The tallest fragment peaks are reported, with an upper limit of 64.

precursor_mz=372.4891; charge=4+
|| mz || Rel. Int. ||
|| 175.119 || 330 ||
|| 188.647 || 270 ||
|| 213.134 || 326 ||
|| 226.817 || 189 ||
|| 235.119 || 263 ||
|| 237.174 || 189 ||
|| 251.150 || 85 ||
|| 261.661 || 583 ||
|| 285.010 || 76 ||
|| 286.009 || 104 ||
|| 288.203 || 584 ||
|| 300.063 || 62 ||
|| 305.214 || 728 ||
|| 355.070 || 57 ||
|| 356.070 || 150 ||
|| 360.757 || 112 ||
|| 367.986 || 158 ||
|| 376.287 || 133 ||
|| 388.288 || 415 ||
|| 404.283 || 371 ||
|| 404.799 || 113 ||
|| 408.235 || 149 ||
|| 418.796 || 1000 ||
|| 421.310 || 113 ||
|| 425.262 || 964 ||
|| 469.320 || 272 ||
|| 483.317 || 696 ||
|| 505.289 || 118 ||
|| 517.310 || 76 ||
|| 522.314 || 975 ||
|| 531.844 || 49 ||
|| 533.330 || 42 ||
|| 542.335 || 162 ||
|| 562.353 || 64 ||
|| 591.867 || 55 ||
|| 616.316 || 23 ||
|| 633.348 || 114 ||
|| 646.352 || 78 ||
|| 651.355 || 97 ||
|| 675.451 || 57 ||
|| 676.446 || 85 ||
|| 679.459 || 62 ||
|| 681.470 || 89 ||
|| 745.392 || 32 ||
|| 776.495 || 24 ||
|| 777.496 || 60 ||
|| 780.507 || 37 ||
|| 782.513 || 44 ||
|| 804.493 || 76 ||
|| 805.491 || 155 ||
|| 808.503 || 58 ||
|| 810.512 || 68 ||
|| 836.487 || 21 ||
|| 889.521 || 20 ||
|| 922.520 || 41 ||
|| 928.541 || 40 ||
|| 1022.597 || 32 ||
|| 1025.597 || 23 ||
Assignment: (tmtpro)-VK(tmtpro)EPHLR
Probability: 99%
Monoisotopic mass: 1485.9277 Da
Share of listed intensity explained: 70%
Source protein: 3-ketoacyl-ACP reductase (B9G79_16280, A0A1Z3NC12)
Protein positions: 214-220
Neutral mass: 1485.927 Da
Labelled peaks: 175.119 [y1 +R]; 288.203 [y2 +L]; 425.262 [y3 +H]; 213.134 [y3++]; 522.314 [y4 +P]; 261.661 [y4++]; 651.355 [y5 +E]; 542.335 [y6++ +K(tmtpro)]; 404.283 [b1 +(tmtpro)-V]; 418.796 [b2++ +K(tmtpro)]; 483.317 [b3++ +E]; 531.844 [b4++ +P]; 408.235 [y3-NH3]; 505.289 [y4-NH3]; 633.348 [y5-H2O]; 533.330 [y6-H2O++]; 376.287 [a1]; 367.986 [precursor-H2O++++]; 235.119 [internal-PH]; 251.150 [internal-HL]; 562.353 [internal-K(tmtpro)E]; 305.214 [intact tag]

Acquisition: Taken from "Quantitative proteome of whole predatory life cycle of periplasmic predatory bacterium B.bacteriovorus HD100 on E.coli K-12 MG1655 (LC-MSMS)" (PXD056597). The sample was obtained from Bdellovibrio bacteriovorus HD100. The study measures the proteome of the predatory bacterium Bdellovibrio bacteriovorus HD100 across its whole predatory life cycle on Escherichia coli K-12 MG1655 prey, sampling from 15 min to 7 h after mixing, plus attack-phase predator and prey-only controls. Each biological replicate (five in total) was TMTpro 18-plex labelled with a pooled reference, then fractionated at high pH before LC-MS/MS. The sample: strain: HD100 and K-12 MG1655; material: cell pellet; genotype: wild type; medium: Ca/HEPES buffer. Digestion was done with trypsin. The peptides were measured on Orbitrap Fusion Lumos.